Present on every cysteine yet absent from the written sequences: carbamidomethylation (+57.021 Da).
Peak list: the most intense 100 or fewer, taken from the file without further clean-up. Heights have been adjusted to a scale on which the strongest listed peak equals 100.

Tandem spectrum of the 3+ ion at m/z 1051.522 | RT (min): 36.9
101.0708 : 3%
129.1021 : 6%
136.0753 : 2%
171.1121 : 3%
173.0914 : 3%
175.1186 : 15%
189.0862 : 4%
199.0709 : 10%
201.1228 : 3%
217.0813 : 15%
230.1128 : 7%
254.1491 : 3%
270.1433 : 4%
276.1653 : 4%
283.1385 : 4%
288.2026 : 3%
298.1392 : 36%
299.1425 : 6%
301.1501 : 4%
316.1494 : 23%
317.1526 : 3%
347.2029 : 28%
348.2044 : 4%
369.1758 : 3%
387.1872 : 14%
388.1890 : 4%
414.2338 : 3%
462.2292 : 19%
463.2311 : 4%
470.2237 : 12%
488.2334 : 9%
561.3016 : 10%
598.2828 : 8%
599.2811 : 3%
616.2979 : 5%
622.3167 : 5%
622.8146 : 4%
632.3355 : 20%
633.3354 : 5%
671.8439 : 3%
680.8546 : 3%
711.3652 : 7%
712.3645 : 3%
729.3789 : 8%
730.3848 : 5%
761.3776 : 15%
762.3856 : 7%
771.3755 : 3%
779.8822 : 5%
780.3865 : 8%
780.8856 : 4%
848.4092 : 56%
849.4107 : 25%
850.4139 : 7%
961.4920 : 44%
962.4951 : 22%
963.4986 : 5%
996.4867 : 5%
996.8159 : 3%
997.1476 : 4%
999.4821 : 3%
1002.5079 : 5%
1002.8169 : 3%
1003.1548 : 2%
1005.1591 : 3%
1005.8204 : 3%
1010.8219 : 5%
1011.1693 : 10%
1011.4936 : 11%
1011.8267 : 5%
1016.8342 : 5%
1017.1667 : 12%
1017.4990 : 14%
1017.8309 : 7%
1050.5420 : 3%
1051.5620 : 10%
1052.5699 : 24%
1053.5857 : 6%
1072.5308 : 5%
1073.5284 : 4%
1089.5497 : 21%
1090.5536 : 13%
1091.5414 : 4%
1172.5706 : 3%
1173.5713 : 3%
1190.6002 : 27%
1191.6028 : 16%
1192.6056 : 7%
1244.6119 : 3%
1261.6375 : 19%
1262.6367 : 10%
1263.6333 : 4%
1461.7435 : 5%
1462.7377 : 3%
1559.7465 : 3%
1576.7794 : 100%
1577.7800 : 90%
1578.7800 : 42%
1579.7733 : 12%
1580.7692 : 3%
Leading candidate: VSSKVSGAQEMVSSAKDTVATQLSEAVDATR
Chance of being right: 90%
PTMs: none
Chemical formula: C129H222N38O51S
Monoisotopic mass: 3151.5667 Da
Bonds covered: 14 of 30
Species: Homo sapiens
Measured neutral mass: 3151.544 Da
Stretches of unproven order: V1-D17
Ion assignments: 175.1186 (y1), 276.1653 (y2), 347.2029 (y3), 462.2292 (y4), 561.3016 (y5), 632.3355 (y6), 761.3776 (y7), 848.4092 (y8), 961.4920 (y9), 1089.5497 (y10), 1190.6002 (y11), 1261.6375 (y12), 680.8546 (y13++), 1461.7435 (y14), 1072.5308 (y10-NH3), 1244.6119 (y12-NH3), 622.3167 (y12-H2O++), 671.8439 (y13-H2O++), 779.8822 (y15-H2O++), 780.3865 (b16-NH3++), 1576.7794 (p++), 171.1121 (internal VA), 173.0914 (internal AT), 189.0862 (internal DT-CO), 199.0709 (internal DT-H2O), 201.1228 (internal TV), 217.0813 (internal DT), 230.1128 (internal TQ), 283.1385 (internal ATQ-H2O), 298.1392 (internal DTV-H2O), 301.1501 (internal ATQ), 316.1494 (internal DTV), 387.1872 (internal DTVA), 414.2338 (internal ATQL), 101.0708 (Imm-Q), 299.1425 (internal DTV-H2O isotope), 317.1526 (internal DTV isotope), 348.2044 (y3 isotope), 388.1890 (internal DTVA isotope), 463.2311 (y4 isotope), 622.8146 (y12-H2O++ isotope), 633.3354 (y6 isotope), 762.3856 (y7 isotope), 780.8856 (b16-NH3++ isotope), 849.4107 (y8 isotope), 850.4139 (y8 2nd isotope), 962.4951 (y9 isotope), 963.4986 (y9 2nd isotope), 1073.5284 (y10-NH3 isotope), 1090.5536 (y10 isotope), 1191.6028 (y11 isotope), 1192.6056 (y11 2nd isotope), 1262.6367 (y12 isotope), 1263.6333 (y12 2nd isotope), 1462.7377 (y14 isotope)

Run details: Source species: Homo sapiens. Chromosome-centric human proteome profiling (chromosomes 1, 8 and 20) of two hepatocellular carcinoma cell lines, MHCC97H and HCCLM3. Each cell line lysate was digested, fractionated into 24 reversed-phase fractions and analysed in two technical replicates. The sample: run type: fraction series; strain: MHCC97H; material: cells; health: hepatocellular carcinoma; method: Q Exactive, data-dependent LC-MS/MS. Fragmentation = HCD.